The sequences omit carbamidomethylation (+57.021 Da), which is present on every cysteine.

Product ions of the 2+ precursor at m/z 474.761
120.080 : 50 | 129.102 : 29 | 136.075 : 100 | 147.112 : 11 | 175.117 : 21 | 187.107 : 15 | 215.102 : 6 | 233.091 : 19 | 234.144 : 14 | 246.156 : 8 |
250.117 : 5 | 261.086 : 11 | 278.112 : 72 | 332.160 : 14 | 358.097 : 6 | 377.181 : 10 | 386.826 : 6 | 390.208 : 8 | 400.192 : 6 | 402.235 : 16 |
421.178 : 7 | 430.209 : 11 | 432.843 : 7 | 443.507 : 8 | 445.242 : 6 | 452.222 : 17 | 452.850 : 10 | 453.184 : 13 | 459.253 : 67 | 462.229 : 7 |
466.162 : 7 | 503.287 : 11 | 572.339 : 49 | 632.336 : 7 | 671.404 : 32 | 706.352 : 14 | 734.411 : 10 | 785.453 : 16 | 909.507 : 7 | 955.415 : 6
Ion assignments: 147.112 [y1], 234.144 [y2], 402.235 [y4], 459.253 [y5], 572.339 [y6], 671.404 [y7], 785.453 [y8], 278.112 [b2], 377.181 [b3], 129.102 [y1-H2O], 261.086 [b2-NH3], 250.117 [a2], 136.075 [imm(Y)]
Proposed peptide: YNVLGPASK
Est. probability: 99%
Could also be: none
Molecular formula: C43H69N11O13 | Calculated mass: 947.5076 Da | Matched intensity: 59% | Bond coverage: 7 of 8 | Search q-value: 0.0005 | Protein's organism: Caenorhabditis elegans

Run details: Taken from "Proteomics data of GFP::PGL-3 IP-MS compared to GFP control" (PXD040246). Species: Caenorhabditis elegans. Recorded for this sample: material: embryos; treatment: heat stress (26 °C); extract: GFP-Trap immunoprecipitation. Protease for the digest: trypsin. Fragmentation was carried out by HCD, with Orbitrap Exploris 480 as the instrument.